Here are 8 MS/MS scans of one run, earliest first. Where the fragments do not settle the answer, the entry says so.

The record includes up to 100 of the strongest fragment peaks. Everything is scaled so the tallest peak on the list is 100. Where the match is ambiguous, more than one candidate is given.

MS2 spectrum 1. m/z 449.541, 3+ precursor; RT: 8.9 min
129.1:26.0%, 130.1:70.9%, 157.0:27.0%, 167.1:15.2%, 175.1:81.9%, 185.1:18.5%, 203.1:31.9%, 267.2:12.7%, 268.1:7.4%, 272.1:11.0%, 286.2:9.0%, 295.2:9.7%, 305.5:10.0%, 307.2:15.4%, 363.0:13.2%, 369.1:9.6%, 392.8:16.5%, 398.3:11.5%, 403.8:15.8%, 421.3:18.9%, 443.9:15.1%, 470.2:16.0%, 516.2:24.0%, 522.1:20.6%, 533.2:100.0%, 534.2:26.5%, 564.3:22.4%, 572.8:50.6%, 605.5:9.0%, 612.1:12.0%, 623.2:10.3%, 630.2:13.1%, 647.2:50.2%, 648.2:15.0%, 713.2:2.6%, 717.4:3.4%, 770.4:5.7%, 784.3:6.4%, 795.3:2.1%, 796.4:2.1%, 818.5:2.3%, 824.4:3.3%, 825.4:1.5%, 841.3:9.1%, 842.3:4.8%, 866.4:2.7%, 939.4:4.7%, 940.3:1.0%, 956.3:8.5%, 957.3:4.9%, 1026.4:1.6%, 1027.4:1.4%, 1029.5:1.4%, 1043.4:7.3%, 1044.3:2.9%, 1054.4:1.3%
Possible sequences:
1) TTTSN[Deamidated]GHNPFRN 90%
PTMs: deamidation on N5
Share of listed intensity explained: 66%
Peak annotations: 533.2 [y4]; 175.1 [a2]; 572.8 [y10(2+)]; 647.2 [y5]; 203.1 [b2]; 534.2 [y4 M+1]; 516.2 [y4-NH3]; 522.1 [y9(2+)]; 421.3 [y7(2+)]; 185.1 [b2-H2O]; 392.8 [y6(2+)]; 443.9 [precursor-H2O(3+)]; 648.2 [y5 M+1]; 363.0 [a4]; 630.2 [y5-NH3]; 267.2 [y4(2+)]; 272.1 [y2-NH3]; 623.2 [y11(2+)]; 841.3 [y7]; 286.2 [b3-H2O]; 956.3 [y8]; 1043.4 [y9]; 784.3 [y6]; 957.3 [y8 M+1]; 842.3 [y7 M+1]; 939.4 [y8-NH3]; 824.4 [y7-NH3]; 1044.3 [y9 M+1]; 825.4 [y7-NH3 M+1]; 940.3 [y8-NH3 M+1]

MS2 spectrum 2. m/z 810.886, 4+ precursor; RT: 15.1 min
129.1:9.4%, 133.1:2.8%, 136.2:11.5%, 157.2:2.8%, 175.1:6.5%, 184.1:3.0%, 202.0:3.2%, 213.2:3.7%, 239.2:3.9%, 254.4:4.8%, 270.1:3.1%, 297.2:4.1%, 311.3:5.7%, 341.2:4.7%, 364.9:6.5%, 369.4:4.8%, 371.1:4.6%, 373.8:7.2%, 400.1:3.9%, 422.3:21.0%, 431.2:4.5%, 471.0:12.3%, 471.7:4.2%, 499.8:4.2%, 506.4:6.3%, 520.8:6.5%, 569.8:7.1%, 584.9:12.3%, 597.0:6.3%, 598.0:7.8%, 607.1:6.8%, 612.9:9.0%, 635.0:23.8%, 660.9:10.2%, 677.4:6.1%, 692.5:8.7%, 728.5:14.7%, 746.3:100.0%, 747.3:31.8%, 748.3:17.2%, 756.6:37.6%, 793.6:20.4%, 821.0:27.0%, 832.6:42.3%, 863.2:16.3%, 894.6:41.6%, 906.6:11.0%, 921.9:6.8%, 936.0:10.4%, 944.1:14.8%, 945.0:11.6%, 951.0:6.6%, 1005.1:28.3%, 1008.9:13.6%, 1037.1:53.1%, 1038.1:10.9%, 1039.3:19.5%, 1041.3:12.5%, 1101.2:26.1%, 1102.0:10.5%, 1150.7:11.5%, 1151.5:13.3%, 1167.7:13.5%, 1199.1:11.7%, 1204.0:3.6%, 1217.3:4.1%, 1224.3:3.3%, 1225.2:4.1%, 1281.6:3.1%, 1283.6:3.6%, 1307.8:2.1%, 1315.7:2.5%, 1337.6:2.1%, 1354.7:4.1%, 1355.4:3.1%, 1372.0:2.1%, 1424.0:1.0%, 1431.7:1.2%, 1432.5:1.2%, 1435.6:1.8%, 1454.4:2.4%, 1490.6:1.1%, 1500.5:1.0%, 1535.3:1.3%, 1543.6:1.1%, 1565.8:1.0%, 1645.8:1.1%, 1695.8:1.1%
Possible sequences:
1) RPQYSNPPVQGEVM[Oxidation]EGADNQGAGEQGRPVR at M+1 90%
PTMs: oxidation on M14
Share of listed intensity explained: 60%
Peak annotations: 746.3 [b6]; 1037.1 [y20(2+)]; 832.6 [y24(3+)]; 894.6 [y17(2+)]; 756.6 [y15(2+)]; 747.3 [b6 M+1]; 821.0 [y16(2+)]; 1101.2 [y21(2+)]; 635.0 [y12(2+)]; 422.3 [b7(2+)]; 1039.3 [b9]; 944.1 [y18(2+)]; 1008.9 [y19(2+)]; 1167.7 [b10]; 471.0 [b8(2+)]; 1199.1 [y23(2+)]; 136.2 [imm(Y)]; 1150.7 [y22(2+)]; 129.1 [a1]; 612.9 [b11(2+)]; 692.5 [y13(2+)]; 373.8 [b6(2+)]; 175.1 [y1]; 677.4 [b12(2+)]; 371.1 [y3]; 157.2 [y1-H2O]

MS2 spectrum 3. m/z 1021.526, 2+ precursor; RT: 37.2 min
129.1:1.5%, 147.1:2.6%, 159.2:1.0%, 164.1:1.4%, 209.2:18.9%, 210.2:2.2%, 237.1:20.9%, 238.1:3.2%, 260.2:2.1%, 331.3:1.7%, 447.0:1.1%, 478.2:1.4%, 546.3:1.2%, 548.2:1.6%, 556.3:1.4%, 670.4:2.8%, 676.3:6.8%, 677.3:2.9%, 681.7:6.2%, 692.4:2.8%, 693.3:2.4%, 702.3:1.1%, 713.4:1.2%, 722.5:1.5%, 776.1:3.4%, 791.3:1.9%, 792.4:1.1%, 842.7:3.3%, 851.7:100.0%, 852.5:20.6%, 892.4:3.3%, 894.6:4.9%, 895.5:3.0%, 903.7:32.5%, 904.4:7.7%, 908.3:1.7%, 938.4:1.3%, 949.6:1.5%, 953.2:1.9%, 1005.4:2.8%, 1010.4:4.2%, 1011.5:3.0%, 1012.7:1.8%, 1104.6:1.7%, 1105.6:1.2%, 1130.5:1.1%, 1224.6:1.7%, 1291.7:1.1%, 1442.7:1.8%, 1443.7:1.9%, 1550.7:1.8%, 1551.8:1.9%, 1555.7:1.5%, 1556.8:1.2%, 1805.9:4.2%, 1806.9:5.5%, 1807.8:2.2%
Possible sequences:
1) HVPGTPYWVITN[Deamidated]TNTGRK 75%
2) HVPGTPYWVITNTN[Deamidated]TGRK 20%
Localization is not certain.
Peak annotations, taking the likeliest candidate: 903.7 [y16(2+)]; 237.1 [b2]; 209.2 [a2]; 676.3 [y6]; 1806.9 [y16 M+1]; 894.6 [y16-H2O(2+)]; 1805.9 [y16]; 776.1 [y13(2+)]; 892.4 [y8]; 677.3 [y6 M+1]; 1005.4 [y9]; 147.1 [y1]; 791.3 [y7]; 938.4 [b8]; 792.4 [y7 M+1]

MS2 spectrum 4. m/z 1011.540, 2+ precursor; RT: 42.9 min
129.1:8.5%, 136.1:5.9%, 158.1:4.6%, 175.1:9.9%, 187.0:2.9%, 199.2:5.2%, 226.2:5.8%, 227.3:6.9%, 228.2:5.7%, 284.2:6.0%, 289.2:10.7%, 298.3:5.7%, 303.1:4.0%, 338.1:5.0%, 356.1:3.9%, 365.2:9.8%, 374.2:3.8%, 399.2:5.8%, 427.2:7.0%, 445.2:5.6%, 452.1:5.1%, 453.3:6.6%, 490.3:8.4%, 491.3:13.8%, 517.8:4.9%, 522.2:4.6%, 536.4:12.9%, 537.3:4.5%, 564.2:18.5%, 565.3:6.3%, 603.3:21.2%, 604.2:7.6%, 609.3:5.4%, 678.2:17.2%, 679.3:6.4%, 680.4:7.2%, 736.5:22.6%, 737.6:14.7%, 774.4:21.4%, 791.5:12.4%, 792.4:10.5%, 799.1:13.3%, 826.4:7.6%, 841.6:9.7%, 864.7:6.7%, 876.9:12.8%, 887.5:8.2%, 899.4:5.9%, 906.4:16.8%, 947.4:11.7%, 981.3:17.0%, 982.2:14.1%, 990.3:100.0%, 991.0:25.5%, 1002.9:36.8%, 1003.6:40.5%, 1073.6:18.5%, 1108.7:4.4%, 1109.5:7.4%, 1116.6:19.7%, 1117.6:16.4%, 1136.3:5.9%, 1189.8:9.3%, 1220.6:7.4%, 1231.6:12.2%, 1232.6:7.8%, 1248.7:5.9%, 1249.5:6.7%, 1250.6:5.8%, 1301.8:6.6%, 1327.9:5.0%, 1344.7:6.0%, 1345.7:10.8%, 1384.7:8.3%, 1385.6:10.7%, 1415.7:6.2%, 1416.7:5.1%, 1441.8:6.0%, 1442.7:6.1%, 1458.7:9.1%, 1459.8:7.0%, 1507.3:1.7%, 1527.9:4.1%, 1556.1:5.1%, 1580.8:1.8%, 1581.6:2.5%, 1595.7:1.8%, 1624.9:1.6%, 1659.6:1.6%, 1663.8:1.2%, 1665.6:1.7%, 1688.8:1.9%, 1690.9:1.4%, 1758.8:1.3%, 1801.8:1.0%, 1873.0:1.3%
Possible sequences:
1) LLAEHNLDASAIK[Carbamyl]GTGVGGR 90%
PTMs: carbamylation on K13
Share of listed intensity explained: 36%
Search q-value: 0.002
Peak annotations: 1002.9 [precursor-H2O(2+)]; 774.4 [y8 or b7-NH3]; 603.3 [y7]; 1116.6 [y12]; 564.2 [b5]; 678.2 [b6]; 906.4 [b8]; 1117.6 [y12 M+1]; 536.4 [a5]; 791.5 [b7]; 1231.6 [y13]; 289.2 [y3]; 175.1 [y1]; 1458.7 [y15]; 887.5 [y9]; 1232.6 [y13 M+1]; 604.2 [y7 M+1]; 1220.6 [a12]; 679.3 [b6 M+1]; 565.3 [b5 M+1]; 1442.7 [y15-NH3 M+1]; 1441.8 [y15-NH3]; 1344.7 [y14]; 1248.7 [b12]; 399.2 [a4]; 298.3 [b3]; 445.2 [y5]; 199.2 [a2]; 158.1 [y1-NH3]

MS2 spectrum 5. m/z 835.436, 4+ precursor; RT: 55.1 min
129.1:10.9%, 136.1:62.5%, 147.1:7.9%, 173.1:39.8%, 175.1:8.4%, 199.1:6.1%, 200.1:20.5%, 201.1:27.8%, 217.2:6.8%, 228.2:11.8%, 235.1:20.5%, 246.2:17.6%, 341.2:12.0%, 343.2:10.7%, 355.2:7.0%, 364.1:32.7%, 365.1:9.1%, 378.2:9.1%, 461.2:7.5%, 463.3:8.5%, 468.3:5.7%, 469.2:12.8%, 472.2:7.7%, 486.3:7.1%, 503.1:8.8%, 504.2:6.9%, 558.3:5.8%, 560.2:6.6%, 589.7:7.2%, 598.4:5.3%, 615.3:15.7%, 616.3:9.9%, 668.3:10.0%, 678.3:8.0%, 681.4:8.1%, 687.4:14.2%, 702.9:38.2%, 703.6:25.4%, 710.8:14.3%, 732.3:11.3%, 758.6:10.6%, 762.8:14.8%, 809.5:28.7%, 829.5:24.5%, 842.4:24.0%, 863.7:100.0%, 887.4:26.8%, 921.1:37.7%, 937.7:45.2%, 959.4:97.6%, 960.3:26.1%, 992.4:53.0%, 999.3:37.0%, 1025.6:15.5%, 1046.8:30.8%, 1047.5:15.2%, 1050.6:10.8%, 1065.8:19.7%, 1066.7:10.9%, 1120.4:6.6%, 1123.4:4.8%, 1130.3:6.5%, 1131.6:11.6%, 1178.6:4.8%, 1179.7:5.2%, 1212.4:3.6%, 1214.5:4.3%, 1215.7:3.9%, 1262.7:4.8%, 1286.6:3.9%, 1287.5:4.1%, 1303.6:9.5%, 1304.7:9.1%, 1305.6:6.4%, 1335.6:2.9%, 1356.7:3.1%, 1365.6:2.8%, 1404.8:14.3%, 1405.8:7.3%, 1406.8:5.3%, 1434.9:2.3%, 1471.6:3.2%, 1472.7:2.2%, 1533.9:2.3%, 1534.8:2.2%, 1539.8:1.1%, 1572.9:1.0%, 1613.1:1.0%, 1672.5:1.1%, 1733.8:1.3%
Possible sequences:
1) SLYVDTAPM[Oxidation]RGQIQDIEPEQIHLAIKEAR at M+1 95%
PTMs: oxidation on M9
Share of listed intensity explained: 59%
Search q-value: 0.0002
Peak annotations: 863.7 [y22(3+)]; 959.4 [y25(3+)]; 136.1 [imm(Y)]; 992.4 [y26(3+)]; 937.7 [y8]; 173.1 [a2]; 702.9 [y12(2+)]; 921.1 [y24(3+)]; 364.1 [b3]; 1046.8 [y27(3+)]; 201.1 [b2]; 887.4 [y23(3+)]; 829.5 [b8-H2O]; 246.2 [y2]; 1404.8 [y12]; 687.4 [y6]; 469.2 [y8(2+)]; 228.2 [y2-H2O]; 732.3 [b7-H2O]; 1050.6 [y9]; 668.3 [b12(2+)]; 365.1 [b3 M+1]; 503.1 [y4]; 463.3 [b4]; 175.1 [y1]; 1405.8 [y12 M+1]; 486.3 [y4-NH3]; 560.2 [b5-H2O]; 598.4 [y5-H2O]; 1178.6 [y10]; 1335.6 [b12]; 1533.9 [y13]; 1534.8 [y13 M+1]

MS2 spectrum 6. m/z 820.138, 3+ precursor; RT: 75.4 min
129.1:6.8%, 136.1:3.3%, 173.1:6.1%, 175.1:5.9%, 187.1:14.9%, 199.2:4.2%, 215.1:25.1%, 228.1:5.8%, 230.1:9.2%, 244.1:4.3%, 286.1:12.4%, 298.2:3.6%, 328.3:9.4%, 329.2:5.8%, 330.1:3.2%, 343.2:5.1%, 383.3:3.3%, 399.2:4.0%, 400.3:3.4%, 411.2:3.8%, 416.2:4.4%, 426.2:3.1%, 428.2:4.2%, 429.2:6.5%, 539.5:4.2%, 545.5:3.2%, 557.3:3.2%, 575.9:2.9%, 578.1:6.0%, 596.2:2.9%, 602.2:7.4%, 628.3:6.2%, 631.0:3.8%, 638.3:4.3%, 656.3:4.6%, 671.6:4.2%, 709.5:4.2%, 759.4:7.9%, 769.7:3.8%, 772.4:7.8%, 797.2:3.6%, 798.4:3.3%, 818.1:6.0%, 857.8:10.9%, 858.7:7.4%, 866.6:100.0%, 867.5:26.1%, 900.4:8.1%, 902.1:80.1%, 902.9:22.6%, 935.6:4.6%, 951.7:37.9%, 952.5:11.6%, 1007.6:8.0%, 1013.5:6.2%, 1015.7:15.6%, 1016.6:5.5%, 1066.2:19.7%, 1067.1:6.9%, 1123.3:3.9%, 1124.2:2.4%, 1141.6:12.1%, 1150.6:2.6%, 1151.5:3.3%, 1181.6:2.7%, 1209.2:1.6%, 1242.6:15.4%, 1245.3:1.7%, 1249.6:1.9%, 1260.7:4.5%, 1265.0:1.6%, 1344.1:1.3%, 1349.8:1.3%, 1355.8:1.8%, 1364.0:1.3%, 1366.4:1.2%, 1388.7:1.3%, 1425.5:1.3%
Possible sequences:
1) TLLTQVAPPGVTAHVVDVAK[Acetyl]MIR 70%
Peak annotations: 866.6 [y16(2+)]; 902.1 [y17(2+)]; 951.7 [y18(2+)]; 215.1 [b2]; 1066.2 [y20(2+)]; 1015.7 [y19(2+)]; 187.1 [a2]; 857.8 [y16-H2O(2+) or y16-NH3(2+)]; 328.3 [b3]; 900.4 [b18(2+)]; 759.4 [y6]; 429.2 [b4]; 818.1 [y15(2+)]; 175.1 [y1]; 935.6 [b19(2+)]; 656.3 [b6]; 638.3 [b6-H2O]; 709.5 [b7-H2O]; 769.7 [y14(2+)]; 411.2 [b4-H2O]; 557.3 [b5]; 1249.6 [b13]

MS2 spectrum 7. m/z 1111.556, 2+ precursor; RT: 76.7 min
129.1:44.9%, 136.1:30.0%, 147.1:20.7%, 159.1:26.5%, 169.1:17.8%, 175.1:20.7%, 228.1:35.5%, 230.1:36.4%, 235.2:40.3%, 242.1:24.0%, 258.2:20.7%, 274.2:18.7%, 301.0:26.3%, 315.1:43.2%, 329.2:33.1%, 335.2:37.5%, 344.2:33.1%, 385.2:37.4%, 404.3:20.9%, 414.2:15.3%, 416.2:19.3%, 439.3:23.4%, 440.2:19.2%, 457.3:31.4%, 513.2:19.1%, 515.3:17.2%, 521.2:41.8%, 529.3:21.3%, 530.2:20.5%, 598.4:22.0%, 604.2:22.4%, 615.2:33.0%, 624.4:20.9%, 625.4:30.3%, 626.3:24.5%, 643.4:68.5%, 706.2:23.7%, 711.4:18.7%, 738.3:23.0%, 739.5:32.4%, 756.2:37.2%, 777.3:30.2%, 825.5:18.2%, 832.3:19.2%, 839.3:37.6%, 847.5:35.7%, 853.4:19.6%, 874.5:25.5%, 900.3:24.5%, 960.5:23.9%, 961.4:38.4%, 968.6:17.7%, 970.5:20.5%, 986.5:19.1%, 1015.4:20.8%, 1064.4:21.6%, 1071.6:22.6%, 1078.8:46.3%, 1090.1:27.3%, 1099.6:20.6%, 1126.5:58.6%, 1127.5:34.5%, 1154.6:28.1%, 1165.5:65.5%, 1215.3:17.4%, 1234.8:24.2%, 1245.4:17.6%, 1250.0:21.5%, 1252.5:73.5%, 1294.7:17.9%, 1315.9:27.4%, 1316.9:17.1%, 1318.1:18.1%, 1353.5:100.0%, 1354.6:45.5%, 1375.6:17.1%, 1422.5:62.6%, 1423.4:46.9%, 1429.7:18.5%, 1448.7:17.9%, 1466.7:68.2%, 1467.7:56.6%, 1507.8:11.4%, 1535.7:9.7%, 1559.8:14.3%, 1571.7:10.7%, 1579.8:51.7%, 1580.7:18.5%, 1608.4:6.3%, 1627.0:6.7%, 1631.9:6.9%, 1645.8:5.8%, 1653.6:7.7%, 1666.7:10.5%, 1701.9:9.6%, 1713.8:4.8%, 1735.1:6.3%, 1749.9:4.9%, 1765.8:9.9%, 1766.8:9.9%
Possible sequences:
1) INTQWLLTSGTTEANAWKST 99%
PTMs: none
Share of listed intensity explained: 38%
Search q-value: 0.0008
Peak annotations: 1353.5 [y13]; 1252.5 [y12]; 643.4 [b5]; 1466.7 [y14]; 1165.5 [y11]; 1467.7 [y14 M+1]; 1579.8 [y15]; 1354.6 [y13 M+1]; 521.2 [y4]; 335.2 [y3]; 756.2 [b6]; 228.1 [b2]; 329.2 [b3]; 457.3 [b4]; 625.4 [b5-H2O]; 777.3 [y7]; 159.1 [imm(W)]; 301.0 [a3]; 874.5 [y16-H2O(2+)]; 706.2 [y6]; 439.3 [b4-H2O]; 738.3 [b6-H2O]; 970.5 [b8]; 1580.7 [y15 M+1]; 1765.8 [y16]; 1766.8 [y16 M+1]; 1701.9 [b16]

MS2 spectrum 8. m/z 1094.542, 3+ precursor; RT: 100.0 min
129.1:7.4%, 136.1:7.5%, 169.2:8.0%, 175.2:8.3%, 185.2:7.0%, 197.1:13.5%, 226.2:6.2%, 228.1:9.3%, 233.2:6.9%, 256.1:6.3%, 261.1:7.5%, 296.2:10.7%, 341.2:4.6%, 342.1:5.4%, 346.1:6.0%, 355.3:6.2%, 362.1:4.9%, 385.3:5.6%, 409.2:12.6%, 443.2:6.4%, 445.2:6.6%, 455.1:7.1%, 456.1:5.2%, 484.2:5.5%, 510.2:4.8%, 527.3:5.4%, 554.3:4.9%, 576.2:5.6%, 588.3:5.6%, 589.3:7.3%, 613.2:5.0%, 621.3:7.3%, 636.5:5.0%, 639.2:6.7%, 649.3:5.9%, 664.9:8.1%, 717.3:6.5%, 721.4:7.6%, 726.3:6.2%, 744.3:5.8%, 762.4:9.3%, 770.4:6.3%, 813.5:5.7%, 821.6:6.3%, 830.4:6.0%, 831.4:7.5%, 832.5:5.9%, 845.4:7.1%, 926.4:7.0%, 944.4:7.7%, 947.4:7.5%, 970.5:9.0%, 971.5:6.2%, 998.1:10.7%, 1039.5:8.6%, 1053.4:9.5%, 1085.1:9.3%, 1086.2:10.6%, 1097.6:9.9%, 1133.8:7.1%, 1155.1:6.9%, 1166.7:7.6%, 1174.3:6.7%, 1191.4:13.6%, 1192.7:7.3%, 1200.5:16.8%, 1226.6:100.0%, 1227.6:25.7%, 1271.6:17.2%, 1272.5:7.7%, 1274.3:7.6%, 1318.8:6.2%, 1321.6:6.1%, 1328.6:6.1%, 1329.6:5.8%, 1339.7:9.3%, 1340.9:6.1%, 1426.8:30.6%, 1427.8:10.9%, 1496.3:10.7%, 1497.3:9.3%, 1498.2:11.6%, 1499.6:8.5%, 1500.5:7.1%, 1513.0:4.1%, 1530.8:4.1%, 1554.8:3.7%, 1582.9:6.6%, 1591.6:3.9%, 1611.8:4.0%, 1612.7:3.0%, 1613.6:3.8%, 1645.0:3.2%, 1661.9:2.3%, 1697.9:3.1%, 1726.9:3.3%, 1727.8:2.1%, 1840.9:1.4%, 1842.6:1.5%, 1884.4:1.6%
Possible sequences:
1) SLIAGHM[Oxidation]TEIMQLLNLDLADDSLMETPHR at M+1 65%
2) SLIAGHMTEIM[Oxidation]QLLNLDLADDSLMETPHR at M+1 35%
Localization is not certain.
Peak annotations, taking the likeliest candidate: 1271.6 [y11]; 1200.5 [y10 or b11]; 409.2 [y3]; 296.2 [b3-H2O]; 1097.6 [y19-H2O(2+)]; 970.5 [y8]; 1499.6 [y13]; 175.2 [y1]; 664.9 [b12(2+)]; 1272.5 [y11 M+1]; 721.4 [b13(2+)]; 621.3 [y5-H2O]; 1500.5 [y13 M+1]; 770.4 [y6]; 726.3 [b7]; 971.5 [y8 M+1]; 1328.6 [b12]; 1321.6 [b24(2+)]; 1329.6 [b12 M+1]; 385.3 [b4]; 510.2 [y4]; 1554.8 [b14]; 1726.9 [y15]; 1727.8 [y15 M+1]

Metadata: Protease: trypsin. Instrument used: Orbitrap Fusion. Fragmentation used: HCD. MS2 resolution: low (0.5 m/z tolerance).